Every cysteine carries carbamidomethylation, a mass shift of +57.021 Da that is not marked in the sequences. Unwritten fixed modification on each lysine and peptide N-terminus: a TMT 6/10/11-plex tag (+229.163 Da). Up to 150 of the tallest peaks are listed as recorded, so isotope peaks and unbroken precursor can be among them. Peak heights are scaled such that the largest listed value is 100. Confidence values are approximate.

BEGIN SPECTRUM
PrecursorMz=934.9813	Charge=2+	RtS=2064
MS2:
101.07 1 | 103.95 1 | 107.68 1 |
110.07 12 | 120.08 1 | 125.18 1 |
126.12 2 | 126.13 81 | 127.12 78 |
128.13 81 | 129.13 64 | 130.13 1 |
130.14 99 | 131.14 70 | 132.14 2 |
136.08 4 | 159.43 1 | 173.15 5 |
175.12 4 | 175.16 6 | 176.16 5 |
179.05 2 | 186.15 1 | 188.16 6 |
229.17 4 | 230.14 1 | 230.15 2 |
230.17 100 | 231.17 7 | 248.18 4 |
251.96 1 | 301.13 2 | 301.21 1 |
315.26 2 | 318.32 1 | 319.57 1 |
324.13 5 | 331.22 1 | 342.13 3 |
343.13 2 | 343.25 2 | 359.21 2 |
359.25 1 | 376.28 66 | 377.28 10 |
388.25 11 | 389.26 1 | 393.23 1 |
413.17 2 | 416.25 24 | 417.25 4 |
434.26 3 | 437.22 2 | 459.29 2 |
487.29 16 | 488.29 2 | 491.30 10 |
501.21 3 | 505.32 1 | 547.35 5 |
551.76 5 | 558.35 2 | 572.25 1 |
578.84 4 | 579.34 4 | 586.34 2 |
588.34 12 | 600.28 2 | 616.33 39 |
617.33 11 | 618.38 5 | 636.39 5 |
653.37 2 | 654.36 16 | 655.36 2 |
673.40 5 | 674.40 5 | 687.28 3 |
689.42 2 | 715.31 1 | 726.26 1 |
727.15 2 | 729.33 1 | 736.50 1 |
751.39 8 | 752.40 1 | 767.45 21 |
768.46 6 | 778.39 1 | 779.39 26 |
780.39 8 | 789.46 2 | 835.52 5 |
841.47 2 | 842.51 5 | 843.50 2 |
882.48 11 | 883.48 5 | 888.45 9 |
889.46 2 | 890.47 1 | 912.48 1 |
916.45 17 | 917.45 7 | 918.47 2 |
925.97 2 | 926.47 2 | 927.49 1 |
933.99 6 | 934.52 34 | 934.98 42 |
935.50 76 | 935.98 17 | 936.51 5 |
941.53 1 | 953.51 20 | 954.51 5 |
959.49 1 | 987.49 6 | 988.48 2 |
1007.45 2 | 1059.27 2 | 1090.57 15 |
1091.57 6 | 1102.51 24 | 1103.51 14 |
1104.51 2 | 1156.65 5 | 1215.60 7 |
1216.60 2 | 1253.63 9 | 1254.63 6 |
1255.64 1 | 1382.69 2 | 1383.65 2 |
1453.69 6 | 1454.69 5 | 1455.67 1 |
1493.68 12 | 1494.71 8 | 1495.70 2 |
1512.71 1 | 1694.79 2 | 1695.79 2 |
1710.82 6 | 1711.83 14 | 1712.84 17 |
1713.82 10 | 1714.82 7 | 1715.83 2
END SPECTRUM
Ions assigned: 110.07 Imm-H | 126.12 tag reporter | 126.13 tag reporter | 127.12 tag reporter | 128.13 tag reporter | 129.13 tag reporter | 130.13 tag reporter | 130.14 tag reporter | 131.14 tag reporter | 132.14 tag reporter isotope | 136.08 Imm-Y | 230.17 whole tag | 231.17 whole tag isotope | 301.13 int. YH | 324.13 int. HAD | 359.25 y1-NH3 | 376.28 y1 | 377.28 y1 isotope | 388.25 a1 | 389.26 a1 isotope | 416.25 b1 | 417.25 b1 isotope | 437.22 int. HADI | 459.29 a2 | 487.29 b2 | 488.29 b2 isotope | 491.30 y2 | 501.21 int. AEYH | 551.76 b7++ | 588.34 a3 | 616.33 b3 | 617.33 b3 isotope | 654.36 y3 | 655.36 y3 isotope | 751.39 a4 | 767.45 y4 | 768.46 y4 isotope | 779.39 b4 | 780.39 b4 isotope | 882.48 y5 | 883.48 y5 isotope | 888.45 a5 | 889.46 a5 isotope | 916.45 b5 | 917.45 b5 isotope | 925.97 precursor-H2O++ | 926.47 precursor-H2O++ isotope | 934.98 precursor++ | 953.51 y6 | 954.51 y6 isotope | 987.49 b6 | 1090.57 y7 | 1102.51 b7 | 1103.51 b7 isotope | 1104.51 b7 2nd isotope | 1215.60 b8 | 1216.60 b8 isotope | 1253.63 y8 | 1254.63 y8 isotope | 1255.64 y8 2nd isotope | 1382.69 y9 | 1493.68 b10
Assignment: WAEYHADIYDK
Conf.: confident, 99%
Alternatives: -
PTMs: only the fixed ones
Molecular formula: C82[13C]8H127N17[15N]2O24
Theoretical neutral mass: 1867.9510 Da
Share of listed intensity explained: 74%
Backbone bonds with an ion: 10 of 10
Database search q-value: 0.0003
Protein: 14 kDa phosphohistidine phosphatase (PHPT1, Q9NRX4)
Position in protein: 49-59
Neutral mass: 1867.948 Da
Residues whose order the peaks leave open: none

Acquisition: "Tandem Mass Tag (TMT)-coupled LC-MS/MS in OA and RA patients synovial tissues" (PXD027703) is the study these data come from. The sample was taken from Homo sapiens. Sample details: run type: fraction series; material: synovial tissue; mixed groups: rheumatoid arthritis pools and osteoarthritis pools; extract: high pH reversed-phase peptide fraction. Proteolysis was carried out with trypsin. Fragmentation by HCD; spectra measured on Q Exactive.